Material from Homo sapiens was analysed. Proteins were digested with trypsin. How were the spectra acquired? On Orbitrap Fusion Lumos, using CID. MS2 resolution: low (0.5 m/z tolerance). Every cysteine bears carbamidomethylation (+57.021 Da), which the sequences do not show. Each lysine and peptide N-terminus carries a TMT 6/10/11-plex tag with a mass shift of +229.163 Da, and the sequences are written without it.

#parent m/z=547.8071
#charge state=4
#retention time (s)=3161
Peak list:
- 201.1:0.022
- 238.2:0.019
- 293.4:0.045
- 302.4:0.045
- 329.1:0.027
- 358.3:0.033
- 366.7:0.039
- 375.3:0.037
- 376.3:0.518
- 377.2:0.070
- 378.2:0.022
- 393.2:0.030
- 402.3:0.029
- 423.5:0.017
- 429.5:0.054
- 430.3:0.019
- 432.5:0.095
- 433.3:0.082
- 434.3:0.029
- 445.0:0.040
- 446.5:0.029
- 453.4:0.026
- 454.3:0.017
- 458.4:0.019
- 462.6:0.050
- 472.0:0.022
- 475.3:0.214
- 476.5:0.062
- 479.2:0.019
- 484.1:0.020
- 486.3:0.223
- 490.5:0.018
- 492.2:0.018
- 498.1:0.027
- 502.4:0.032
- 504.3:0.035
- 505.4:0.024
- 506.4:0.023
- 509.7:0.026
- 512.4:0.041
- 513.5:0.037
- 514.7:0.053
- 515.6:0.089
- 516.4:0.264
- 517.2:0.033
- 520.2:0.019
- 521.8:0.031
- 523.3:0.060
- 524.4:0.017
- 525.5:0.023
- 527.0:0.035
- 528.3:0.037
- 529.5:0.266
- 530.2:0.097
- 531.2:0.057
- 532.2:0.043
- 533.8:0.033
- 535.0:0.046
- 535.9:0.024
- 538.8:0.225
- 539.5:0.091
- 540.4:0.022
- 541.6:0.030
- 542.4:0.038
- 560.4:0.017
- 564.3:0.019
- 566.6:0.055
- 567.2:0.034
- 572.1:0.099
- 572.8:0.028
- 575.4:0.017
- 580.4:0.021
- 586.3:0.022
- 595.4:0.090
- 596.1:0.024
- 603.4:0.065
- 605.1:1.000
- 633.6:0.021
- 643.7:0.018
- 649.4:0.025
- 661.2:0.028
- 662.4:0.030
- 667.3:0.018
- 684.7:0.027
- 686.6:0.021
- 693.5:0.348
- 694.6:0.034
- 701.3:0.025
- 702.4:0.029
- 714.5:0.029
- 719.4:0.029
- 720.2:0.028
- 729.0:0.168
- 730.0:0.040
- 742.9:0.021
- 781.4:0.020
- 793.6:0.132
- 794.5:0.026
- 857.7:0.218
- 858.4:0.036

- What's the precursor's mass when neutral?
  2187.199 Da. Working: subtract the proton mass 1.00728 from the m/z, then multiply by 4.

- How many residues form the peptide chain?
  14 residues in total.

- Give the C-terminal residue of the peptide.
  Residue: lysine (K).

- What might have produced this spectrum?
  #1 GEDKDEGPVAEQVK - firm

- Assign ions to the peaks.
  376.3 is y1; 693.5 is b9++; 857.7 is b12++; 475.3 is y2; 729.0 is b10++; 793.6 is b11++; 595.4 is b7++; 377.2 is y1 isotope; 603.4 is y3; 476.5 is y2 isotope